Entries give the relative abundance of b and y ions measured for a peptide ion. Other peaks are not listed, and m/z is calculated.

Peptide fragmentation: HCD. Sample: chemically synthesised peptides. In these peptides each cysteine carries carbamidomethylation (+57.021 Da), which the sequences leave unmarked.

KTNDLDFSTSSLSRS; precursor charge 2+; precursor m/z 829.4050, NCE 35
230.150 / 15 <b2>
262.151 / 6 <y2>
344.193 / 9 <b3>
349.183 / 10 <y3>
459.220 / 26 <b4>
462.267 / 8 <y4>
549.299 / 15 <y5>
572.304 / 6 <b5>
636.331 / 17 <y6>
687.331 / 15 <b6>
737.379 / 33 <y7>
776.884 / 3 <b14^2>
824.411 / 61 <y8>
834.399 / 5 <b7>
971.479 / 100 <y9>
1086.506 / 83 <y10>
1196.543 / 2 <b11>
1199.590 / 43 <y11>
1314.617 / 17 <y12>
1428.660 / 19 <y13>
1529.708 / 12 <y14>

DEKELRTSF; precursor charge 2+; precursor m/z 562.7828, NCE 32
166.086 / 12 <y1>
245.077 / 11 <b2>
253.118 / 6 <y2>
354.166 / 2 <y3>
373.172 / 3 <b3>
386.203 / 3 <b6^2>
436.727 / 3 <b7^2>
440.748 / 62 <y7^2>
480.243 / 8 <b8^2>
502.214 / 12 <b4>
505.269 / 28 <y8^2>
510.267 / 27 <y4>
615.298 / 2 <b5>
623.351 / 61 <y5>
752.394 / 100 <y6>
771.400 / 4 <b6>
872.447 / 2 <b7>
880.489 / 33 <y7>
959.479 / 2 <b8>
1009.531 / 1 <y8>

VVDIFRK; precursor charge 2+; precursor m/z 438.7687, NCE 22
147.113 / 15 <y1>
199.144 / 33 <b2>
314.171 / 16 <b3>
339.700 / 18 <y5^2>
389.235 / 23 <y6^2>
450.282 / 12 <y3>
563.366 / 14 <y4>
574.324 / 25 <b5>
678.393 / 100 <y5>
777.462 / 12 <y6>

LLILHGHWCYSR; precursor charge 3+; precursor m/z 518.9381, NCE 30
175.119 / 10 <y1>
227.175 / 51 <b2>
340.259 / 6 <b3>
386.166 / 4 <y5^2>
425.214 / 9 <y3>
454.695 / 7 <y6^2>
483.206 / 15 <y7^2>
551.735 / 100 <y8^2>
585.245 / 11 <y4>
608.277 / 58 <y9^2>
664.819 / 82 <y10^2>
721.362 / 27 <y11^2>
771.324 / 22 <y5>
784.483 / 3 <b7>
908.383 / 16 <y6>
965.405 / 48 <y7>
1102.464 / 10 <y8>

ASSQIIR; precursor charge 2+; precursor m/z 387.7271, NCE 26
159.076 / 24 <b2>
175.119 / 32 <y1>
288.203 / 24 <y2>
308.692 / 5 <y5^2>
401.287 / 57 <y3>
529.346 / 29 <y4>
616.378 / 100 <y5>
703.410 / 32 <y6>

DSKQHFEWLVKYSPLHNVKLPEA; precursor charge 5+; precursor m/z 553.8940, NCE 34
203.066 / 11 <b2>
219.098 / 5 <y2>
298.643 / 16 <b5^2>
316.150 / 100 <y3>
331.161 / 3 <b3>
353.495 / 1 <b8^3>
372.177 / 9 <b6^2>
429.234 / 14 <y4>
436.698 / 18 <b7^2>
454.253 / 23 <y8^2>
459.220 / 6 <b4>
510.795 / 2 <y9^2>
529.738 / 40 <b8^2>
532.303 / 3 <y14^3>
550.275 / 20 <b13^3>
557.329 / 13 <y5>
559.322 / 24 <y10^2>
582.626 / 12 <b14^3>
586.280 / 41 <b9^2>
596.279 / 18 <b5>
602.838 / 14 <y11^2>
620.321 / 7 <b15^3>
632.024 / 5 <y16^3>
635.814 / 13 <b10^2>
656.398 / 6 <y6>
666.007 / 7 <b16^3>
675.039 / 3 <y17^3>
684.370 / 17 <y12^2>
699.862 / 4 <b11^2>
704.022 / 14 <b17^3>
724.061 / 3 <y18^3>
737.044 / 7 <b18^3>
748.417 / 13 <y13^2>
770.441 / 11 <y7>
779.743 / 3 <b19^3>
797.951 / 3 <y14^2>
812.434 / 5 <y20^3>
817.438 / 4 <b20^3>
824.910 / 5 <b13^2>
872.390 / 6 <b7>
907.500 / 4 <y8>
929.978 / 5 <b15^2>
1058.469 / 4 <b8>
1171.553 / 4 <b9>
1270.621 / 2 <b10>